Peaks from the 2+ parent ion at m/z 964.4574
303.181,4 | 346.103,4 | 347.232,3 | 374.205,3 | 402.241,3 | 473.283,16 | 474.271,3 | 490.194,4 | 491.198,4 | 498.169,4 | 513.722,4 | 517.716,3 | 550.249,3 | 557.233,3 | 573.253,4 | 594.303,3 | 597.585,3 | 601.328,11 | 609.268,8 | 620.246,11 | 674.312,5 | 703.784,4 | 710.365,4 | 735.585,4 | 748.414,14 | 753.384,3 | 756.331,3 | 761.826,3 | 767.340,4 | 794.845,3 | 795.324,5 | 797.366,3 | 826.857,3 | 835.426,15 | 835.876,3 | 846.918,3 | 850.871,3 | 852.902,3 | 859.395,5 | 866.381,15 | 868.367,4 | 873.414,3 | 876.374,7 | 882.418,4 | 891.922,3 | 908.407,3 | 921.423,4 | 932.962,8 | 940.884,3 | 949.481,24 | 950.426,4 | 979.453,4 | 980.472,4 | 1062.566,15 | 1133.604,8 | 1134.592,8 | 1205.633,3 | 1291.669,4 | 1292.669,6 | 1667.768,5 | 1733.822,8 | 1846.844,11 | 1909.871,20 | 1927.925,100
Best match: LM(+15.99)NDFSAALNSFQAVQR, probability 90%
Error: -13.2 ppm
Matched intensity: 54%
Bonds covered: 10 of 16
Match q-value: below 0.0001
Protein match: Syntaxin-12 (STX12, A7MAZ2)
Protein positions: 106-122
Protein's organism: Bos taurus
Peaks accounted for: y2 at 303.181 | y3 at 402.241 | y4 at 473.283 | b4 at 490.194 | y11-NH3^2 at 594.303 | b5-NH3 at 620.246 | y6 at 748.414 | a7 at 767.340 | b7 at 795.324 | y7 at 835.426 | b8 at 866.381 | y8 at 949.481 | b9 at 979.453 | y9 at 1062.566 | y10 at 1133.604 | y12 at 1291.669 | y12 isotope at 1292.669 | parent at 1927.925

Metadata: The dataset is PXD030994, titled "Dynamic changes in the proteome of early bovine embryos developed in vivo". The sample was obtained from Bos taurus. Proteins were digested with trypsin. The mass spectrometer used for acquisition was timsTOF Pro.